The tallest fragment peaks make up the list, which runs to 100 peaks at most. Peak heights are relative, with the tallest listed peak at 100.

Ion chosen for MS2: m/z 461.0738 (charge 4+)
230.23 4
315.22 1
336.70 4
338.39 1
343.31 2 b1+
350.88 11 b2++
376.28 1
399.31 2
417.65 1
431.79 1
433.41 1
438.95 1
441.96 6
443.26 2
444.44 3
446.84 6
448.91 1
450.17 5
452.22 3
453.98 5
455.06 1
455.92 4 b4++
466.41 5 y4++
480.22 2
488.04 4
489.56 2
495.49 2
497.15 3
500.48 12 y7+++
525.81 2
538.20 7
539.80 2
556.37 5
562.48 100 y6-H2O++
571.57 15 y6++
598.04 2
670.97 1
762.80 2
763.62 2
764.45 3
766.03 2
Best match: (tmt)-IK(tmt)PLPTK(tmt)K(tmt) (very likely, 95%)
Modified residues: a TMT 6/10/11-plex tag on the N-terminus, a TMT 6/10/11-plex tag on K2, a TMT 6/10/11-plex tag on K7 and a TMT 6/10/11-plex tag on K8 | Formula: C76[13C]16H161N15[15N]4O18 | Precursor error: -1.3 ppm | Share of listed intensity explained: 61% | Bonds covered: 3 of 7 | From protein: Lysine-specific histone demethylase 1A (KDM1A, O60341) | Residues: 270-277 | Protein's organism: Homo sapiens | Observed mass: 1840.266 Da | Order taken from the database: P3-L4, P5-K8

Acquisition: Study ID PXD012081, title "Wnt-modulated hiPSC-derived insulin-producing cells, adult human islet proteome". The sample is from Homo sapiens. Experimental condition: run type: fraction series; material: hiPSC-derived pancreatic endocrine cells and adult pancreatic islets (mixed in TMT pool); extract: basic pH reversed-phase peptide fraction. The protease used was trypsin. Which instrument and fragmentation? Orbitrap Fusion and CID. Expect fragment mass errors of up to 0.5 m/z.